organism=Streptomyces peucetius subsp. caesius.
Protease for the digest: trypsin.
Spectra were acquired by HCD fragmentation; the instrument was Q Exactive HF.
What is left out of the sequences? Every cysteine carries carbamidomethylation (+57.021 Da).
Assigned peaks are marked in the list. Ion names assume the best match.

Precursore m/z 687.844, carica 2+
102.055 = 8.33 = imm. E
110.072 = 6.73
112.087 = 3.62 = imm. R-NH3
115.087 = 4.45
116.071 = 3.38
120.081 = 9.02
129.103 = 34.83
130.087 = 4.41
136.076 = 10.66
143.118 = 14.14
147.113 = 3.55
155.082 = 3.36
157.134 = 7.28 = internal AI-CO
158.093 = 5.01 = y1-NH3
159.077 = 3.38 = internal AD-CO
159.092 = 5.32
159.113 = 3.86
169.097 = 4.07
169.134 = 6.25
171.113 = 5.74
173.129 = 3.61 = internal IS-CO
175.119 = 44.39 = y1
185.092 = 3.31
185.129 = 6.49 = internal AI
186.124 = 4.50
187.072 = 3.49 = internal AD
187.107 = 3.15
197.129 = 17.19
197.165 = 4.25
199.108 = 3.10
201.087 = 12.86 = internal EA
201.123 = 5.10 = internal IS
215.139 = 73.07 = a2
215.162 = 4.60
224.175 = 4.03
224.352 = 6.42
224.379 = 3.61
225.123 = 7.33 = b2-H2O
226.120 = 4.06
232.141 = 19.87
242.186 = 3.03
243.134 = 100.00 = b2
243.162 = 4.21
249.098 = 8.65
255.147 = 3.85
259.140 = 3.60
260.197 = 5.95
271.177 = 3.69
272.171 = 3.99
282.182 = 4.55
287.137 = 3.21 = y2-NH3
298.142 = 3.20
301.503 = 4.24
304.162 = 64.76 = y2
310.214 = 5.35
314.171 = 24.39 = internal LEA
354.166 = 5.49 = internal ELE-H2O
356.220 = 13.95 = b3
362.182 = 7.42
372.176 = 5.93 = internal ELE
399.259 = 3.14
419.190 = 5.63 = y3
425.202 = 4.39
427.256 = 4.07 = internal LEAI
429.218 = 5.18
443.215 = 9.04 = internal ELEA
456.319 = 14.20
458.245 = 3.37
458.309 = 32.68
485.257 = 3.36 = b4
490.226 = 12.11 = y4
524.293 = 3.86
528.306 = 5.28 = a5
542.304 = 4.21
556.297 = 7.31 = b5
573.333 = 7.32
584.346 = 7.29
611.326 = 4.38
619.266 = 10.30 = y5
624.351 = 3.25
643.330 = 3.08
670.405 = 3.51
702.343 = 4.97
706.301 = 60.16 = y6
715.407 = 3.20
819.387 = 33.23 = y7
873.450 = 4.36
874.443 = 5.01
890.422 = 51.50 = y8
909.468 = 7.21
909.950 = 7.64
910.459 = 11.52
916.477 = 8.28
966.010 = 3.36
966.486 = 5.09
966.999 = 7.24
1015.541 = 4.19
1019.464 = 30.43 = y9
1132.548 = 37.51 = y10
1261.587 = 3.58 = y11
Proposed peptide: IELEAISEADER
Confidence: almost certain
Mods: none
Elemental formula: C57H95N15O24
Monoisotopic mass: 1373.6674 Da
Explained intensity: 61%
Bond coverage: 11 of 11
Organism: Streptomyces peucetius
Observed mass: 1373.673 Da